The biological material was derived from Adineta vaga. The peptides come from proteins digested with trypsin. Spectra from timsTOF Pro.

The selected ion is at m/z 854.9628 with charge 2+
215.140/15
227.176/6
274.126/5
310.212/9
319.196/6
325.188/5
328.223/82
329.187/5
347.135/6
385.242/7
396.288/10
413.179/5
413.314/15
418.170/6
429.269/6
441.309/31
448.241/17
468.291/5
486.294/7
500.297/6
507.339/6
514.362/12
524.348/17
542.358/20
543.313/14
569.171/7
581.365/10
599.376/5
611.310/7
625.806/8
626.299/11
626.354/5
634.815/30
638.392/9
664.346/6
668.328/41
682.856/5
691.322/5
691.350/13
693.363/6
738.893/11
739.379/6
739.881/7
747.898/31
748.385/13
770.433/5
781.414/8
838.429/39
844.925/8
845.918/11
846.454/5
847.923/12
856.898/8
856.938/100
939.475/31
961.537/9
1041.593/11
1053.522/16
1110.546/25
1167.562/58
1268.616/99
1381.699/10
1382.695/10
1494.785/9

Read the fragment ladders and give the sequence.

Precursor: m/z 854.9628; charge: 2+; neutral mass: 1707.911 Da.

y ions in order from the C-terminus, measured from water plus a proton (19.018):
y? 319.196: +300.178 = an open gap
y? 448.241: +129.045 = E
y? 611.310: +163.069 = Y
y? 668.328: +57.018 = G
y? 781.414: +113.086 = L/I
y? 838.429: +57.015 = G
y? 939.475: +101.046 = T
y? 1053.522: +114.047 = N
y? 1110.546: +57.024 = G
y? 1167.562: +57.016 = G
y? 1268.616: +101.054 = T
y? 1381.699: +113.083 = L/I
y? 1494.785: +113.086 = L/I
How far from the last y ion to MH+? 214.13 = a gap consistent with L/I + T

Beginning at a proton (1.007), read the b ions from the N-terminus:
b2 215.140: +214.133 = a gap consistent with L/I + T
b3 328.223: +113.083 = L/I
b4 441.309: +113.086 = L/I
b5 542.358: +101.049 = T
b6 599.376: +57.018 = G
b8 770.433: +171.057 = a gap consistent with G + N
b? 1041.593: +271.160 = an open gap

So far the sequence reads <gap 214.133>LLTGGNTGLGYE<gap 300.178>, with masses in place of the unread parts. Read L as L or I.

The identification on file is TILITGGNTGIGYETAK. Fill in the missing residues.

Gap 214.133 -> TI (214.132)
Gap 300.178 -> TAK (300.180)
Peptide mass: 1707.904 Da (calculated).

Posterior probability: 0.99
Fragment annotation: 1268.616 (y_13) | 328.223 (b_3) | 1167.562 (y_12) | 668.328 (y_6) | 838.429 (y_8) | 939.475 (y_9) | 441.309 (b_4) | 747.898 (y_15²⁺) | 634.815 (y_13²⁺) | 1110.546 (y_11) | 542.358 (b_5) | 524.348 (b_5-H2O) | 448.241 (y_4) | 1053.522 (y_10) | 215.140 (b_2) | 413.314 (a_4) | 691.350 (y_14²⁺) | 514.362 (a_5) | 626.299 (y_13-NH3²⁺) | 738.893 (y_15-H2O²⁺) | 1041.593 (b_11) | 1382.695 (y_14 13C) | 1381.699 (y_14) | 581.365 (b_6-H2O) | 1494.785 (y_15) | 310.212 (b_3-H2O) | 638.392 (b_7-H2O) | 625.806 (y_13-H2O²⁺) | 781.414 (y_7) | 739.881 (y_15-NH3²⁺ 13C) | 611.310 (y_5) | 385.242 (LITG internal) | 739.379 (y_15-NH3²⁺) | 319.196 (y_3) | 227.176 (IL internal) | 599.376 (b_6) | 770.433 (b_8) | 846.454 (parent-NH3²⁺)